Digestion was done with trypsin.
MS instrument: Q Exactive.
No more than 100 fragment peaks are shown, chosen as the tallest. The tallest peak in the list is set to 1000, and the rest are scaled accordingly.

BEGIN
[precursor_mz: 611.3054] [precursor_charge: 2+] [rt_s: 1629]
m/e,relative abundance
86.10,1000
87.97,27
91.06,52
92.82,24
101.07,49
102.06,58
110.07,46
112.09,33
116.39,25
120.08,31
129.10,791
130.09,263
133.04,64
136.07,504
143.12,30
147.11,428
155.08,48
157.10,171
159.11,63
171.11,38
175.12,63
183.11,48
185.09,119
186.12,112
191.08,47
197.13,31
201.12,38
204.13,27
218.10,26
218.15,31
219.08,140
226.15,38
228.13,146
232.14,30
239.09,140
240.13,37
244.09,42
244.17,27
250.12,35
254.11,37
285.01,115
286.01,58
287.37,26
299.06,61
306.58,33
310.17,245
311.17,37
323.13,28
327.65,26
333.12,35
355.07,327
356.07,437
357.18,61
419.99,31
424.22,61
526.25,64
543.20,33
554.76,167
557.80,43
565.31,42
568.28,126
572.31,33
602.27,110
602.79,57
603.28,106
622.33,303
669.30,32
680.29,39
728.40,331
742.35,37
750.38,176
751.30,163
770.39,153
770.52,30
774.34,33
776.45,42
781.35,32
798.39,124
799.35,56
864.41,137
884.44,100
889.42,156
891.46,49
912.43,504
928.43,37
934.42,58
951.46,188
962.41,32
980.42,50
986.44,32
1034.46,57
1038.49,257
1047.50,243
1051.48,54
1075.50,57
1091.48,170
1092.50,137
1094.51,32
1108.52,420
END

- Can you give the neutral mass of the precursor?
  The expression (m/z − 1.00728) × 2 evaluates to 1220.596 Da.

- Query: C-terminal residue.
  Lysine, written K.

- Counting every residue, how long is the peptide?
  Residue count: 10.

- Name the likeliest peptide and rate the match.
  IGC[Carbamidomethyl]DRPVNYK, probability 99%

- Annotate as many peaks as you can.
  86.10 imm(L/I) | 112.09 imm(R-NH3) | 129.10 y1-H2O | 130.09 y1-NH3 | 133.04 imm(C(cam)) | 136.07 imm(Y) | 143.12 a2 | 147.11 y1 | 171.11 b2 | 310.17 y2 | 311.17 internal PVN | 424.22 y3 | 526.25 y8^2 | 554.76 y9^2 | 602.27 b5 | 602.79 p-NH3^2 | 776.45 y6 | 798.39 b7 | 884.44 a8 | 891.46 y7 | 912.43 b8 | 1034.46 y8-NH3 | 1047.50 a9 | 1051.48 y8 | 1075.50 b9 | 1091.48 y9-NH3 | 1108.52 y9

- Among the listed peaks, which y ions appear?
  y1, y2, y3, y6, y7, y8 and y9.

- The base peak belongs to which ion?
  The peak at m/z 86.10 is imm(L/I): the immonium ion of leucine or isoleucine.

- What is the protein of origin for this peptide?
  PTGR3 (MEDL_757, A0A8S3PQQ4), residues 489 to 498.